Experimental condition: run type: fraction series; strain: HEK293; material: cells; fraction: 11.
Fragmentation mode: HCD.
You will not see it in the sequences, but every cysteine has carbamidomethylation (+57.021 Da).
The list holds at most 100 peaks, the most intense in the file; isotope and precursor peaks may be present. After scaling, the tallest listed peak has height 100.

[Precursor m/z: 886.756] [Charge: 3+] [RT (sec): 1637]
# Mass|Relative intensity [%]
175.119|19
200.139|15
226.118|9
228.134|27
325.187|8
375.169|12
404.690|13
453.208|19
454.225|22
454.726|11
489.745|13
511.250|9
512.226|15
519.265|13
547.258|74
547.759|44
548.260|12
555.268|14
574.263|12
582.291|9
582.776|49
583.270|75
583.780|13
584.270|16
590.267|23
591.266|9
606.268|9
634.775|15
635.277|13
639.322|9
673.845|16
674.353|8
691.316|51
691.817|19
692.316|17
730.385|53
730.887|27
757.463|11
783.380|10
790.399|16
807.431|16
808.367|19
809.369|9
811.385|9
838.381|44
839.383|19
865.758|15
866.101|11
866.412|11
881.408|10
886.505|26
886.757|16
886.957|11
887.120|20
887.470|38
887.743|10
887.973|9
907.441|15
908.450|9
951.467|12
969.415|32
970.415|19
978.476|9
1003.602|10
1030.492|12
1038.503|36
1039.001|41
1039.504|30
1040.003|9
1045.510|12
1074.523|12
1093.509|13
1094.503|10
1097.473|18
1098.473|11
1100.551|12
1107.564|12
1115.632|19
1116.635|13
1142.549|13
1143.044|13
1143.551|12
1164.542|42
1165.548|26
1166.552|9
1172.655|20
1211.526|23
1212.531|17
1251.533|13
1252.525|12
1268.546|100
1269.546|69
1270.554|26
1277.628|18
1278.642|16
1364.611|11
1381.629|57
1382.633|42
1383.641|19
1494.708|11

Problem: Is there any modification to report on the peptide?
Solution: Yes, it bears oxidation on M3.

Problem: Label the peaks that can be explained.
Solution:
  175.12 y1
  200.14 a2
  226.12 internal PQ
  228.13 b2
  325.19 internal PQV
  375.17 b3
  404.69 b7^2
  453.21 y3
  454.23 b8^2
  454.73 b8^2 iso1
  489.75 b9^2
  511.25 internal PQVAD
  512.23 b4
  519.27 b5-CH4SO
  547.26 b10^2
  547.76 b10^2 iso1
  548.26 b10^2 iso2
  555.27 a5
  574.26 b11-NH3^2
  582.29 internal PQVADA
  582.78 b11^2
  583.27 b5
  584.27 b5 iso1
  590.27 y4
  591.27 y4 iso1
  606.27 y9^2
  634.78 y10^2
  635.28 y10^2 iso1
  639.32 b12^2
  691.32 y5
  692.32 y5 iso1
  783.38 y13^2
  808.37 b7
  809.37 b7 iso1
  838.38 y6
  839.38 y6 iso1
  886.76 precursor^3
  907.44 b8
  908.45 b8 iso1
  969.42 y7
  970.42 y7 iso1
  978.48 b9
  1038.50 y18^2
  1039.00 y18^2 iso1
  1039.50 y18^2 iso2
  1040.00 y18^2 iso3
  1093.51 b10
  1094.50 b10 iso1
  1097.47 y8
  1098.47 y8 iso1
  1100.55 b11-CH4SO
  1142.55 y20^2
  1143.04 y20^2 iso1
  1143.55 y20^2 iso2
  1164.54 b11
  1165.55 b11 iso1
  1166.55 b11 iso2
  1211.53 y9
  1212.53 y9 iso1
  1251.53 y10-NH3
  1252.53 y10-NH3 iso1
  1268.55 y10
  1269.55 y10 iso1
  1270.55 y10 iso2
  1277.63 b12
  1278.64 b12 iso1
  1364.61 y11-NH3
  1381.63 y11
  1382.63 y11 iso1
  1383.64 y11 iso2
  1494.71 y12

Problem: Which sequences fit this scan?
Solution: NLM(ox)HAPQVADAILGNQMFTHYDR
Match confidence: 0.99
Runners-up: nothing close

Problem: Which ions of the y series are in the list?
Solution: y1, y3, y4, y5, y6, y7, y8, y9, y10, y11, y12, y13, y18 and y20.